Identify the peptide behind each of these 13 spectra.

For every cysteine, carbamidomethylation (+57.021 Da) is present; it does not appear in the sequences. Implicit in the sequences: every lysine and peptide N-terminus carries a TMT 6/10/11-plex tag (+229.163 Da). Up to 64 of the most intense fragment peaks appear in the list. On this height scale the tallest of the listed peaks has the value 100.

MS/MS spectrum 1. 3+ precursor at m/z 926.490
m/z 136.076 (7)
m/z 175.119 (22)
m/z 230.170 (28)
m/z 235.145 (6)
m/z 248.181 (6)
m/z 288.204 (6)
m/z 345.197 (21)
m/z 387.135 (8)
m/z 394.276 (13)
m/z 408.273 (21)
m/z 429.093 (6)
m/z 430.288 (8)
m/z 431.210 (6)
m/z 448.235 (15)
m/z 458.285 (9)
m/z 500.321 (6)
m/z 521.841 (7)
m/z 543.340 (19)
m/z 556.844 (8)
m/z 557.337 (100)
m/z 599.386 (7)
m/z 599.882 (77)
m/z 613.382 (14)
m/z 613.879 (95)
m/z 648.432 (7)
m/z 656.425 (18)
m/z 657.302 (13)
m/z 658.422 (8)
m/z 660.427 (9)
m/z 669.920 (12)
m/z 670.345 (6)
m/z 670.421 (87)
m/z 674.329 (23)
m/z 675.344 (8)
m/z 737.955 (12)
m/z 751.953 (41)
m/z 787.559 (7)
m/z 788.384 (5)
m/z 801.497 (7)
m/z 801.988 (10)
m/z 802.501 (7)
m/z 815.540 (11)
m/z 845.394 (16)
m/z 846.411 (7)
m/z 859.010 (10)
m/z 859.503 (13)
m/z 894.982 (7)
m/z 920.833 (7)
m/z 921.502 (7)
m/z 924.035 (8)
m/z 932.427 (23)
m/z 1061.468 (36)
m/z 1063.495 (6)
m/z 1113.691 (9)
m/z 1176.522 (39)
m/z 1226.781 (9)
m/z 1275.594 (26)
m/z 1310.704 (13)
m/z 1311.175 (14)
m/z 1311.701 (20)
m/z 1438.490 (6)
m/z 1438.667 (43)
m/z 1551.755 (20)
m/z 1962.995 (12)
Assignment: DLKPSNILYVDESGNPECLR
Conf.: firm
Matched peaks:
  175.119 y1+ +R
  288.204 y2+ +L
  448.235 y3+ +C
  674.329 y5+ +PE
  845.394 y7+ +GN
  932.427 y8+ +S
  1061.468 y9+ +E
  345.197 b1+ +D
  458.285 b2+ +L
  815.540 b3+ +K
  408.273 b3++
  500.321 b5++ +PS
  557.337 b6++ +N
  613.879 b7++ +I
  670.421 b8++ +L
  751.953 b9++ +Y
  431.210 y3-NH3+
  657.302 y5-NH3+
  430.288 a2+
  387.135 int PEC
  136.076 immonium Y
  230.170 intact tag

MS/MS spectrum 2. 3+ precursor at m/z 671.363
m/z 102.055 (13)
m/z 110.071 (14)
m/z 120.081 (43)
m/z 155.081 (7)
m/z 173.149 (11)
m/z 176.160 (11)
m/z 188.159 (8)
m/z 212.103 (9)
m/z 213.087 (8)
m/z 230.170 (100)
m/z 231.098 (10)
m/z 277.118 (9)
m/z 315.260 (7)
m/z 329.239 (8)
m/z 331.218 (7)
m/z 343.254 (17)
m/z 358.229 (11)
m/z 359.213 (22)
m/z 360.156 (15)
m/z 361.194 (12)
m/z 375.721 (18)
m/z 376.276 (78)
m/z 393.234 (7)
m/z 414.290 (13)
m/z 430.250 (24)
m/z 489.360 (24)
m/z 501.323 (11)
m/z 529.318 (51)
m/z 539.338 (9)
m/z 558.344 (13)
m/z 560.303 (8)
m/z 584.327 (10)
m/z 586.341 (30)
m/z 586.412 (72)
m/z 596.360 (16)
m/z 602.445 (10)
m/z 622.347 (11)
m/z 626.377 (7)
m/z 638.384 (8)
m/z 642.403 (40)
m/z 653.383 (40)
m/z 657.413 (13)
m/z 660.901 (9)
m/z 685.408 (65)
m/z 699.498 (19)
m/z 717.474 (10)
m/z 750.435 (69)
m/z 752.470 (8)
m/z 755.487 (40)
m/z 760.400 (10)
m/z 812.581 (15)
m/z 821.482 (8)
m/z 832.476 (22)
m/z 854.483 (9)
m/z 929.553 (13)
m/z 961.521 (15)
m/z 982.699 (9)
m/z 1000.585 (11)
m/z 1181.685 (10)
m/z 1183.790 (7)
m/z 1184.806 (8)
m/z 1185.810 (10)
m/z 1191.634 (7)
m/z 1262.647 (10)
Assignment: VAEGVFETEAPGGYK
Conf.: firm
Matched peaks:
  376.276 y1+ +K
  539.338 y2+ +Y
  596.360 y3+ +G
  653.383 y4+ +G
  750.435 y5+ +P
  375.721 y5++
  329.239 b1+ +V
  529.318 b3+ +AE
  586.341 b4+ +G
  685.408 b5+ +V
  832.476 b6+ +F
  961.521 b7+ +E
  1262.647 b10+ +TEA
  501.323 a3+
  558.344 a4+
  657.413 a5+
  212.103 int PGG
  102.055 immonium E
  120.081 immonium F
  230.170 intact tag

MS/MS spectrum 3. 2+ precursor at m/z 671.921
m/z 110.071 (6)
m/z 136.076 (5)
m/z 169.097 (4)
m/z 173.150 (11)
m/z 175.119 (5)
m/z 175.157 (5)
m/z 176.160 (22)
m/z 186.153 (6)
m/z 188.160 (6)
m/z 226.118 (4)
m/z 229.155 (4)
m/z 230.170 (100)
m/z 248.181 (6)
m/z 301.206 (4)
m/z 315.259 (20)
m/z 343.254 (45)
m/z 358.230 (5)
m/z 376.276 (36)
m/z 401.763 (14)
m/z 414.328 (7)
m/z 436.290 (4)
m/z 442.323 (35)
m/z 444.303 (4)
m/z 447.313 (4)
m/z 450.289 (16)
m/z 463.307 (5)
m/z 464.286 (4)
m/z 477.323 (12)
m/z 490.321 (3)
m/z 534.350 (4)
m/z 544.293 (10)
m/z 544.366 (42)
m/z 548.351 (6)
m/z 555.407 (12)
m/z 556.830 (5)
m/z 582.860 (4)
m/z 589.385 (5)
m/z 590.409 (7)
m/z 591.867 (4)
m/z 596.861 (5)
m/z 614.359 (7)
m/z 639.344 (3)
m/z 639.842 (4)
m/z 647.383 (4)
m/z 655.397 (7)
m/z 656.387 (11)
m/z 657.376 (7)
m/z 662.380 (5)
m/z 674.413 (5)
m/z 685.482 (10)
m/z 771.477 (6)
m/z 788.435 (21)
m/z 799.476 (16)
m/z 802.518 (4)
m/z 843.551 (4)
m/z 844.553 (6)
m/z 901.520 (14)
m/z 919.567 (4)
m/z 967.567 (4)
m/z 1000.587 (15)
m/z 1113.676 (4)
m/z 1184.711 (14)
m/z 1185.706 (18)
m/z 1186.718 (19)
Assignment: LVIDEPAK
Conf.: firm
Matched peaks:
  376.276 y1+ +K
  447.313 y2+ +A
  544.366 y3+ +P
  788.435 y5+ +DE
  901.520 y6+ +I
  1000.587 y7+ +V
  343.254 b1+ +L
  442.323 b2+ +V
  555.407 b3+ +I
  799.476 b5+ +DE
  967.567 b7+ +PA
  655.397 y4-H2O+
  656.387 y4-NH3+
  315.259 a1+
  414.328 a2+
  771.477 a5+
  169.097 int PA
  230.170 intact tag

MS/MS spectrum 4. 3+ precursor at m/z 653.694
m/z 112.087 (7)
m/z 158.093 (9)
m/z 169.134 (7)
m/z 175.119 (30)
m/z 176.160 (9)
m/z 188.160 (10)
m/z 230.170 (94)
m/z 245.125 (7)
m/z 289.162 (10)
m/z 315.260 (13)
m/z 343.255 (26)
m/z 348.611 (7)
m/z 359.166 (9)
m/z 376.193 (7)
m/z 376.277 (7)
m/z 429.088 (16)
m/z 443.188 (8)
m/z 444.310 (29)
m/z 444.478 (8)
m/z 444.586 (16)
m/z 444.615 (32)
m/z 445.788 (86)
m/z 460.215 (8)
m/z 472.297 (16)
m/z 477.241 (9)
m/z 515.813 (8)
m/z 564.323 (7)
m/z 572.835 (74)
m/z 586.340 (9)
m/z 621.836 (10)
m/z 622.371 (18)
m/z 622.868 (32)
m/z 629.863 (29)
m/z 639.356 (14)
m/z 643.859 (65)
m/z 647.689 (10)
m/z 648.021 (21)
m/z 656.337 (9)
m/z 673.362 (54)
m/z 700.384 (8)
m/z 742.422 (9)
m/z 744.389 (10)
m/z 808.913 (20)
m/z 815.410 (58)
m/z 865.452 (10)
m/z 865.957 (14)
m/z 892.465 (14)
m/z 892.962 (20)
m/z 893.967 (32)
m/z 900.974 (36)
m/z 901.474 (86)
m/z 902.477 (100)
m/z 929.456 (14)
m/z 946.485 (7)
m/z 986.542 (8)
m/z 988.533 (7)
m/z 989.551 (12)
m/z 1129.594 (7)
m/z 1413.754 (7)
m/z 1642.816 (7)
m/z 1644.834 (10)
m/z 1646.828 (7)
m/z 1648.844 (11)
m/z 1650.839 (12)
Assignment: LENNDNKPVTNSR
Conf.: firm
Matched peaks:
  175.119 y1+ +R
  376.193 y3+ +NS
  477.241 y4+ +T
  673.362 y6+ +PV
  515.813 y7++ +K
  572.835 y8++ +N
  744.389 y11++ +NND
  808.913 y12++ +E
  343.255 b1+ +L
  472.297 b2+ +E
  586.340 b3+ +N
  700.384 b4+ +N
  815.410 b5+ +D
  929.456 b6+ +N
  643.859 b7++ +K
  158.093 y1-NH3+
  245.125 y2-NH3+
  359.166 y3-NH3+
  460.215 y4-NH3+
  656.337 y6-NH3+
  564.323 y8-NH3++
  621.836 y9-NH3++
  315.260 a1+
  647.689 parent-H2O+++
  648.021 parent-NH3+++
  112.087 immonium R-NH3
  230.170 intact tag

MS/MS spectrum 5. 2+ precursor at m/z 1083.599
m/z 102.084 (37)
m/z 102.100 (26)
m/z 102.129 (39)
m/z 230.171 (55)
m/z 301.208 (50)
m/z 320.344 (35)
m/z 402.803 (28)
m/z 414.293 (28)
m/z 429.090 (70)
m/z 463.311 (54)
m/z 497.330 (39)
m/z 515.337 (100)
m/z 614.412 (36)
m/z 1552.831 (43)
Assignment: ALTVPELTQQMFDSK
Conf.: good
Matched peaks:
  463.311 y2+ +SK
  301.208 b1+ +A
  414.293 b2+ +L
  515.337 b3+ +T
  614.412 b4+ +V
  497.330 b3-H2O+
  230.171 intact tag

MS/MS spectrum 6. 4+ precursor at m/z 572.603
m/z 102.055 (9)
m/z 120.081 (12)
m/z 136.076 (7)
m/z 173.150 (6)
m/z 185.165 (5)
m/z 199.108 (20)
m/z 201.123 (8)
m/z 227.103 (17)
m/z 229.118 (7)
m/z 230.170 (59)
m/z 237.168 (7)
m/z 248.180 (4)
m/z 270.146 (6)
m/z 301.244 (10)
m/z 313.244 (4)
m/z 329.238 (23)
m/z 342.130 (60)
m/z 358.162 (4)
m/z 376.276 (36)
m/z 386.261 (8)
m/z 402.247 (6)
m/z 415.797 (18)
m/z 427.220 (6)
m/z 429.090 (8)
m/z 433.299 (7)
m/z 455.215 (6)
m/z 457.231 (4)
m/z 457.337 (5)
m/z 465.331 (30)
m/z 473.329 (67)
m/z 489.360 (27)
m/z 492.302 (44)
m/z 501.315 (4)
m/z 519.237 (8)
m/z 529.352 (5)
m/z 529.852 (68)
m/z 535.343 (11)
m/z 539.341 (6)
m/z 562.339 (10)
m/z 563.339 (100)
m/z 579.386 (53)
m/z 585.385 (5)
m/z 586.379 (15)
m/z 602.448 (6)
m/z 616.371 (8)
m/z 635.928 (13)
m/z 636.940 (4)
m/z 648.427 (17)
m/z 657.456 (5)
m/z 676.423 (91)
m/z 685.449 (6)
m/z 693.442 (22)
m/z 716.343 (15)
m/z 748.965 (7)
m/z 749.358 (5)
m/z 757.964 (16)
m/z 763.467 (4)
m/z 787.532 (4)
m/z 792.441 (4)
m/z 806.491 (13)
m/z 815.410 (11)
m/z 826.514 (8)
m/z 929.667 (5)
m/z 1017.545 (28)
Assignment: VYALPEDLVEVKPK
Conf.: firm
Matched peaks:
  376.276 y1+ +K
  473.329 y2+ +P
  237.168 y2++
  415.797 y3++ +K
  465.331 y4++ +V
  529.852 y5++ +E
  579.386 y6++ +V
  635.928 y7++ +L
  693.442 y8++ +D
  757.964 y9++ +E
  806.491 y10++ +P
  329.238 b1+ +V
  492.302 b2+ +Y
  563.339 b3+ +A
  676.423 b4+ +L
  1017.545 b7+ +PED
  748.965 y9-H2O++
  301.244 a1+
  535.343 a3+
  648.427 a4+
  199.108 int PE-CO
  201.123 int DL-CO
  227.103 int PE
  229.118 int DL
  342.130 int PED
  358.162 int EDL
  455.215 int LPED
  457.231 int EDLV
  457.337 int VK
  586.379 int EVK
  685.449 int VEVK
  102.055 immonium E
  136.076 immonium Y
  230.170 intact tag

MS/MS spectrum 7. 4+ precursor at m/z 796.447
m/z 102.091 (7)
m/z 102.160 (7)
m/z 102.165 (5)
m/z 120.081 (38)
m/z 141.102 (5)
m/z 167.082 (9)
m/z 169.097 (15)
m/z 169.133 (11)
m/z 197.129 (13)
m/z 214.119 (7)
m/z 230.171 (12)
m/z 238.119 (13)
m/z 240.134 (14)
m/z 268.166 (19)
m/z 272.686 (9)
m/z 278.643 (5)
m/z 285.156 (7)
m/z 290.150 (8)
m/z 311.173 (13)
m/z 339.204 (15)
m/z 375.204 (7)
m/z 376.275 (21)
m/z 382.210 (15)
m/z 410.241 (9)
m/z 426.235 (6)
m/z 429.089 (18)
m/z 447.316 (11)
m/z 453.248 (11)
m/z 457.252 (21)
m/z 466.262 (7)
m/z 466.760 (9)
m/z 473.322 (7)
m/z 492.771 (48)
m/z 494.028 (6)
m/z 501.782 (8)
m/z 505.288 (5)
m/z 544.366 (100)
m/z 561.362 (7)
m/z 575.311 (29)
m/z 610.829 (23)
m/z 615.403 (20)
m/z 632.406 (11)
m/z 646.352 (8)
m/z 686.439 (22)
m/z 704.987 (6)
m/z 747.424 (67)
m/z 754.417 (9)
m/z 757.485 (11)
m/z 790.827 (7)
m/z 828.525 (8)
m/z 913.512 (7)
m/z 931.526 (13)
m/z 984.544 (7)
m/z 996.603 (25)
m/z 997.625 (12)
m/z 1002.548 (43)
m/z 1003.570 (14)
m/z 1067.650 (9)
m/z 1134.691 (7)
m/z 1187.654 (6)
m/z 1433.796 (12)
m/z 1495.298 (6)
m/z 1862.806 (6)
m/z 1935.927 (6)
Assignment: AFLADPSAFAAAAPVAAATTAAPAAAAAPAK
Conf.: good
Matched peaks:
  376.275 y1+ +K
  447.316 y2+ +A
  544.366 y3+ +P
  272.686 y3++
  615.403 y4+ +A
  686.439 y5+ +A
  757.485 y6+ +A
  828.525 y7+ +A
  996.603 y9+ +PA
  1067.650 y10+ +A
  561.362 b3+ +AFL
  632.406 b4+ +A
  747.424 b5+ +D
  931.526 b7+ +PS
  1002.548 b8+ +A
  913.512 b7-H2O+
  984.544 b8-H2O+
  141.102 int AP-CO
  169.097 int AP
  169.133 int PV-CO
  197.129 int PV
  214.119 int AAA
  240.134 int AAP
  268.166 int APV
  285.156 int AAAA
  290.150 int AFA
  311.173 int AAAP
  339.204 int AAPV
  382.210 int PAAAA
  410.241 int PVAAA
  453.248 int PAAAAA
  120.081 immonium F
  230.171 intact tag

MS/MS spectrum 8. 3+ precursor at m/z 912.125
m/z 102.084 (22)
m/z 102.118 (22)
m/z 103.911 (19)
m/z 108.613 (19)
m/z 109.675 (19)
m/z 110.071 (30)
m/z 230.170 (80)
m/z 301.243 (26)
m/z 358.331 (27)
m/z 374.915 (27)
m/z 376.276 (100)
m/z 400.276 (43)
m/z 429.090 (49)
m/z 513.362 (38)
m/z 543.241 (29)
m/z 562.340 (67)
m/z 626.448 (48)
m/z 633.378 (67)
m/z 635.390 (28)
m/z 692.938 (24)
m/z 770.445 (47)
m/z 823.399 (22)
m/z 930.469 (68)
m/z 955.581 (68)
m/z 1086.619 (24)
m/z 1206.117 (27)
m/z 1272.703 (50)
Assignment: VAILVDDMADTCGTICHAADK
Conf.: firm
Matched peaks:
  376.276 y1+ +K
  562.340 y3+ +AD
  633.378 y4+ +A
  770.445 y5+ +H
  930.469 y6+ +C
  400.276 b2+ +VA
  513.362 b3+ +I
  626.448 b4+ +L
  955.581 b7+ +VDD
  1086.619 b8+ +M
  301.243 a1+
  110.071 immonium H
  230.170 intact tag

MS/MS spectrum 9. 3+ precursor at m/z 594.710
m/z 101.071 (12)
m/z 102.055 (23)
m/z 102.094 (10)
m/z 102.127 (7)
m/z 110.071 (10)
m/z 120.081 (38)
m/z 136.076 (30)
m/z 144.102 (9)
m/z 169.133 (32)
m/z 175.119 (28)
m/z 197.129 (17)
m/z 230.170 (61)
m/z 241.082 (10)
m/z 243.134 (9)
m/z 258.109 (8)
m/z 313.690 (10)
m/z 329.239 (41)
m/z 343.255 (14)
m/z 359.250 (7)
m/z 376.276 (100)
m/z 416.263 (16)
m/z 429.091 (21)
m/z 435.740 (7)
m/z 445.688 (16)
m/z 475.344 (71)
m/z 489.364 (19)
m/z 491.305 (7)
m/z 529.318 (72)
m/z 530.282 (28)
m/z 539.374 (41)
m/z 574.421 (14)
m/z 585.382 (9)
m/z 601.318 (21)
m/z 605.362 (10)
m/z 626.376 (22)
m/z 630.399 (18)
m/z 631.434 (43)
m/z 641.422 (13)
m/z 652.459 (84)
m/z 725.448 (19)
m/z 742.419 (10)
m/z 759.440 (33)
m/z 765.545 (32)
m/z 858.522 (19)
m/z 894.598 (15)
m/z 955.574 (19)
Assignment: VPLLLEEQGVVK
Conf.: firm
Matched peaks:
  376.276 y1+ +K
  475.344 y2+ +V
  631.434 y4+ +GV
  329.239 b1+ +V
  539.374 b3+ +PL
  652.459 b4+ +L
  765.545 b5+ +L
  359.250 y1-NH3+
  101.071 immonium Q
  102.055 immonium E
  230.170 intact tag

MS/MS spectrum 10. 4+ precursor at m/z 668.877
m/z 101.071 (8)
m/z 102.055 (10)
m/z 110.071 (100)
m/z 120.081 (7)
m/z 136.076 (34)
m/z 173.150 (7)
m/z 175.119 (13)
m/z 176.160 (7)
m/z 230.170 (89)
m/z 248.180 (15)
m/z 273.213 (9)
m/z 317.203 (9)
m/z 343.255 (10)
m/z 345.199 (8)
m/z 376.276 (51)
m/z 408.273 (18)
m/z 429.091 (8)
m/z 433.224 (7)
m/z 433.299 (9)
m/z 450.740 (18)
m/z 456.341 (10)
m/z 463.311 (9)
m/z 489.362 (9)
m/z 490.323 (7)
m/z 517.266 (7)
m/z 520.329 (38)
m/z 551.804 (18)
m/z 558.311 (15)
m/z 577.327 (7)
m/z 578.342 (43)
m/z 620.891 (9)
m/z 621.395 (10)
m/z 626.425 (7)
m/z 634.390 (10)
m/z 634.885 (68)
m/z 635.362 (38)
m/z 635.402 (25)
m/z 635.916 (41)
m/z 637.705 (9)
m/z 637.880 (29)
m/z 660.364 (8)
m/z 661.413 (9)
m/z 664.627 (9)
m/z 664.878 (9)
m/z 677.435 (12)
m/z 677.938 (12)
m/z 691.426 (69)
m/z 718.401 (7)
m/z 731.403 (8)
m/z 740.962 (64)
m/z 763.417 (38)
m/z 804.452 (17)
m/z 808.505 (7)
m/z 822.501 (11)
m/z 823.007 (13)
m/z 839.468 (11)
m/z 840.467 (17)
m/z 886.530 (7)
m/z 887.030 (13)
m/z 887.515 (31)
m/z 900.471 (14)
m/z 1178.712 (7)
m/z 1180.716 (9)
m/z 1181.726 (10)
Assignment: DIKPENLLVYEHQDGSK
Conf.: firm
Matched peaks:
  376.276 y1+ +K
  463.311 y2+ +S
  520.329 y3+ +G
  635.362 y4+ +D
  763.417 y5+ +Q
  900.471 y6+ +H
  450.740 y6++
  345.199 b1+ +D
  408.273 b3++ +IK
  578.342 b6++ +PEN
  634.885 b7++ +L
  691.426 b8++ +L
  740.962 b9++ +V
  822.501 b10++ +Y
  718.401 b14+++
  317.203 a1+
  664.627 parent-NH3++++
  101.071 immonium Q
  102.055 immonium E
  110.071 immonium H
  136.076 immonium Y
  230.170 intact tag
  664.878 parent-NH3++++ 13C
  823.007 b10++ 13C

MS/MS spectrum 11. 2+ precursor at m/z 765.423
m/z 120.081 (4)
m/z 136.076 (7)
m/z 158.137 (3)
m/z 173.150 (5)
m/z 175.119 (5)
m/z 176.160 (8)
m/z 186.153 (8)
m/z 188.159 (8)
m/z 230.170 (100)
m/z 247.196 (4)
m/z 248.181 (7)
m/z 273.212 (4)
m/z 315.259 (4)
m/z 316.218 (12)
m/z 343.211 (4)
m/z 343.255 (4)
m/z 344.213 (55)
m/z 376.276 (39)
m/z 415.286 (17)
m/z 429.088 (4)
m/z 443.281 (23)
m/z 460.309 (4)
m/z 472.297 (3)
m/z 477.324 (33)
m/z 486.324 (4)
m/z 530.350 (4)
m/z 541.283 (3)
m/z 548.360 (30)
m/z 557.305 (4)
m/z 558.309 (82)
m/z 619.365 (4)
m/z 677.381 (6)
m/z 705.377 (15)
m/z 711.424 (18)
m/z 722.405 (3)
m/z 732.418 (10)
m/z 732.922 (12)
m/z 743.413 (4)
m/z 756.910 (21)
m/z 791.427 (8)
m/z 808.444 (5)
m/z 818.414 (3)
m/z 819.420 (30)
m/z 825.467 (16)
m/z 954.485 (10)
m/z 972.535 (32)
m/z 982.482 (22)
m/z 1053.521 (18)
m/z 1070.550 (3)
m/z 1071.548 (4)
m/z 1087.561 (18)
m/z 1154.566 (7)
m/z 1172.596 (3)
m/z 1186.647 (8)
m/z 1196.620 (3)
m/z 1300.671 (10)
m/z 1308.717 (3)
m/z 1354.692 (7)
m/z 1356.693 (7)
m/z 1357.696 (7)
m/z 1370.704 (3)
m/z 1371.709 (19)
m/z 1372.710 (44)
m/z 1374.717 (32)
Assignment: NVDFNYATK
Conf.: firm
Matched peaks:
  376.276 y1+ +K
  477.324 y2+ +T
  548.360 y3+ +A
  711.424 y4+ +Y
  825.467 y5+ +N
  972.535 y6+ +F
  1087.561 y7+ +D
  344.213 b1+ +N
  443.281 b2+ +V
  558.309 b3+ +D
  705.377 b4+ +F
  819.420 b5+ +N
  982.482 b6+ +Y
  1053.521 b7+ +A
  1154.566 b8+ +T
  530.350 y3-H2O+
  808.444 y5-NH3+
  541.283 b3-NH3+
  316.218 a1+
  415.286 a2+
  677.381 a4+
  791.427 a5+
  954.485 a6+
  756.910 parent-NH3++
  120.081 immonium F
  136.076 immonium Y
  230.170 intact tag

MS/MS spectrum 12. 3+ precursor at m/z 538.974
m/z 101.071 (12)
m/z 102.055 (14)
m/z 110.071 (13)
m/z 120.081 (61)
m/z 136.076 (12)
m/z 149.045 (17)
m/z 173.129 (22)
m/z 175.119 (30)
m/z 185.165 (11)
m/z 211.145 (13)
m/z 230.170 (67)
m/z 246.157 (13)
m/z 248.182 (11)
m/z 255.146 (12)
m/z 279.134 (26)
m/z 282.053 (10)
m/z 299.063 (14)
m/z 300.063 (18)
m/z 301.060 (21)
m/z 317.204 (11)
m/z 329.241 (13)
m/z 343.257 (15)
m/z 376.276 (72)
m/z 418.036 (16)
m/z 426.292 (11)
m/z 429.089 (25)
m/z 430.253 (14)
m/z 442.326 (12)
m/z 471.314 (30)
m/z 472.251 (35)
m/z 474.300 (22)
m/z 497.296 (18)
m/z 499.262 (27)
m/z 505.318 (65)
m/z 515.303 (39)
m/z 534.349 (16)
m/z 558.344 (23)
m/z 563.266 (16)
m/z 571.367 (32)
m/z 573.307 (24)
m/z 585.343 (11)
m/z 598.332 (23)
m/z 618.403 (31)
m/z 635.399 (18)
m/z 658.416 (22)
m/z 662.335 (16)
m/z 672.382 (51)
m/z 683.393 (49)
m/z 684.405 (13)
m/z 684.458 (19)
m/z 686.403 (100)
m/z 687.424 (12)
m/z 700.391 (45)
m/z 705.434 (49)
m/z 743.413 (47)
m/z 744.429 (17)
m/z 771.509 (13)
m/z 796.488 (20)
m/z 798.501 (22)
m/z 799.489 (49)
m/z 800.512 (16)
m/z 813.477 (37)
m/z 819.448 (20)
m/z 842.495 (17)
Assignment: SPTPALFSLPEAR
Conf.: firm
Matched peaks:
  175.119 y1+ +R
  246.157 y2+ +A
  472.251 y4+ +PE
  585.343 y5+ +L
  819.448 y7+ +FS
  317.204 b1+ +S
  515.303 b3+ +PT
  683.393 b5+ +PA
  796.488 b6+ +L
  497.296 b3-H2O+
  102.055 immonium E
  120.081 immonium F
  230.170 intact tag

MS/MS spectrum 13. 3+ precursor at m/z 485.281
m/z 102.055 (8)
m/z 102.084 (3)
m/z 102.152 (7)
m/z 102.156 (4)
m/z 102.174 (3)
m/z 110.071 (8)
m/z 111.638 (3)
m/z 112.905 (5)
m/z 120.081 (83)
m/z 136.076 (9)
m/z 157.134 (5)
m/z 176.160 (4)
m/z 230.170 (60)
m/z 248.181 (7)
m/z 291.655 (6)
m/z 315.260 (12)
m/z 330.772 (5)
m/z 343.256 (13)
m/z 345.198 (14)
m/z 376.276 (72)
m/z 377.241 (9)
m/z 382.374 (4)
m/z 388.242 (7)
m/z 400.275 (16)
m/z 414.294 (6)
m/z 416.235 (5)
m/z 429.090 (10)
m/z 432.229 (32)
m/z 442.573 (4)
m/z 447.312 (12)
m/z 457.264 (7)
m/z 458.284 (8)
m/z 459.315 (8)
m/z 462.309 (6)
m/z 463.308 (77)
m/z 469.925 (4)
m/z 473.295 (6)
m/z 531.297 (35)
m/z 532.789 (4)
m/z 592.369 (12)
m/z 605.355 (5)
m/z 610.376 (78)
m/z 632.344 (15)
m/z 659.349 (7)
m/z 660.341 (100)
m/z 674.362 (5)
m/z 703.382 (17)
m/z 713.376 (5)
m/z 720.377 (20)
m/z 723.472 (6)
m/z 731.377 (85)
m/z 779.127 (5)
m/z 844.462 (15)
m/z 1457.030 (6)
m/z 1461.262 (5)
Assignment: SDVEAIFSK
Conf.: firm
Matched peaks:
  376.276 y1+ +K
  463.308 y2+ +S
  610.376 y3+ +F
  432.229 b2+ +SD
  531.297 b3+ +V
  660.341 b4+ +E
  731.377 b5+ +A
  844.462 b6+ +I
  592.369 y3-H2O+
  632.344 a4+
  703.382 a5+
  102.055 immonium E
  120.081 immonium F
  230.170 intact tag

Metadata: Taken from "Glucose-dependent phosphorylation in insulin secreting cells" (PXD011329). Organism of origin: Rattus norvegicus. Digestion enzyme: trypsin. Tandem mass spectra were obtained on LTQ Orbitrap Elite.